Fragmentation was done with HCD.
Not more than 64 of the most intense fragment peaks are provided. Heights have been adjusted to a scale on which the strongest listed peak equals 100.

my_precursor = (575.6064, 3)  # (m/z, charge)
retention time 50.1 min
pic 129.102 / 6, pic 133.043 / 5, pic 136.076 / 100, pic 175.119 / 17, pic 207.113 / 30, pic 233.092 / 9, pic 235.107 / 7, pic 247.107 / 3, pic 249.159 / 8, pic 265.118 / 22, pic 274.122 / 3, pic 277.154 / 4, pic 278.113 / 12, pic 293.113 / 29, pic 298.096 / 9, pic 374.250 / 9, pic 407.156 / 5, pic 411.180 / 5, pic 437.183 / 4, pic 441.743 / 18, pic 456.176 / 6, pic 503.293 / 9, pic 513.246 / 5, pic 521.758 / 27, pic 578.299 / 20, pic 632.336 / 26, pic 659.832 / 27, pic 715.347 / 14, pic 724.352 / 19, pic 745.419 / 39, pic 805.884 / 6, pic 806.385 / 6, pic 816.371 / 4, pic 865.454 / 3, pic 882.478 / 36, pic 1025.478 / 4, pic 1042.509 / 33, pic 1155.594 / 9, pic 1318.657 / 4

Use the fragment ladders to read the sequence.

Neutral mass 1723.797 Da (precursor m/z 575.6064, 3+).

Starting from water plus a proton (19.018), the y series reads from the C-terminus:
y1 175.119: +156.101 = R
y3 374.250: +199.131 = possibly A + K (order not shown)
y4 503.293: +129.043 = E
y5 632.336: +129.043 = E
y6 745.419: +113.083 = L/I
y7 882.478: +137.059 = H
y8 1042.509: +160.031 = C(+57.02)
y9 1155.594: +113.085 = L/I
y10 1318.657: +163.063 = Y
Step from the last y ion to MH+: 406.15 = unidentified residues

Beginning at a proton (1.007), read the b ions from the N-terminus:
b2 278.113: +277.106 = possibly N + Y (order not shown)
b3 407.156: +129.043 = E

Putting the steps together: <277.106>EYLC(+57.02)HLEE<199.131>R. This is not a full sequence. Any L could be I.

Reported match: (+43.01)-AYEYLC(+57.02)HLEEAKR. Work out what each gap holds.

277.106 Da is (+43.01)-AY, whose residues add up to 277.106.
199.131 Da is AK, whose residues add up to 199.132.
Whole peptide: calculated 1723.799 Da, measured 1723.797.

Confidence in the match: very strong, 99%
Interpreted peaks: 175.119 y1 +R, 374.250 y3 +AK, 503.293 y4 +E, 632.336 y5 +E, 745.419 y6 +L, 882.478 y7 +H, 441.743 y7++, 1042.509 y8 +C(+57.02), 521.758 y8++, 1155.594 y9 +L, 578.299 y9++, 1318.657 y10 +Y, 659.832 y10++, 724.352 y11++ +E, 805.884 y12++ +Y, 278.113 b2 +(+43.01)-AY, 407.156 b3 +E, 865.454 y7-NH3, 1025.478 y8-NH3, 513.246 y8-NH3++, 715.347 y11-H2O++, 249.159 int(YL-CO), 265.118 int(YE-CO), 274.122 int(LC(+57.02)), 277.154 int(YL), 293.113 int(YE), 298.096 int(C(+57.02)H), 411.180 int(LC(+57.02)H), 437.183 int(YLC(+57.02)), 456.176 int(YEY), 133.043 immonium C(cam), 136.076 immonium Y, 806.385 y12++ isotope